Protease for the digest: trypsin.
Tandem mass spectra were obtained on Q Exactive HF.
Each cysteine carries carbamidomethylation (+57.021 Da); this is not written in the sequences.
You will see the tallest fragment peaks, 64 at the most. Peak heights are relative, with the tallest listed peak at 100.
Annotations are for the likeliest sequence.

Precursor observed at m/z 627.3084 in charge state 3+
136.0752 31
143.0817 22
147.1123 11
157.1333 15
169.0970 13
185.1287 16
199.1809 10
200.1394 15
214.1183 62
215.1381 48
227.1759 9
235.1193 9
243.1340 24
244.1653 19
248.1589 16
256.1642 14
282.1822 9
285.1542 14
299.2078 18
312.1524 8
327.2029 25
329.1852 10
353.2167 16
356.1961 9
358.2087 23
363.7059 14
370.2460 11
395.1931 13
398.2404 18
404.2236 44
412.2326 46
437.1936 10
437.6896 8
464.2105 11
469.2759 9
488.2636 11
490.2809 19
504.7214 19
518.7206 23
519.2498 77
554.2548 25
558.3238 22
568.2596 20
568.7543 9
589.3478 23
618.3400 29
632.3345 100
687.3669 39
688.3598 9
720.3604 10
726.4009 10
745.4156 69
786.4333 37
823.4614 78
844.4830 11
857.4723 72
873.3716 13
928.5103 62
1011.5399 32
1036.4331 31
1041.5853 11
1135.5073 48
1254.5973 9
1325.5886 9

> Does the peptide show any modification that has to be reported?
Modifications to report: none.

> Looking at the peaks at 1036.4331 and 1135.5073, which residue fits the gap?
Between the peaks lies a gap of 99.0742, matching valine (V), for which the residue mass is 99.0684.

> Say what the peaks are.
* 404.2236 = y4
* 519.2498 = y5 +D
* 632.3345 = y6 +L
* 745.4156 = y7 +I
* 844.4830 = y8 +V
* 200.1394 = b2 +AK
* 329.1852 = b3 +E
* 873.3716 = b7
* 437.1936 = b7++
* 1036.4331 = b8 +Y
* 518.7206 = b8++
* 1135.5073 = b9 +V
* 568.2596 = b9++
* 312.1524 = b3-NH3
* 136.0752 = imm Y

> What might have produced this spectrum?
1. AKEEHYDYVILDTAGR (0.99)

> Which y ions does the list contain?
y4, y5, y6, y7 and y8.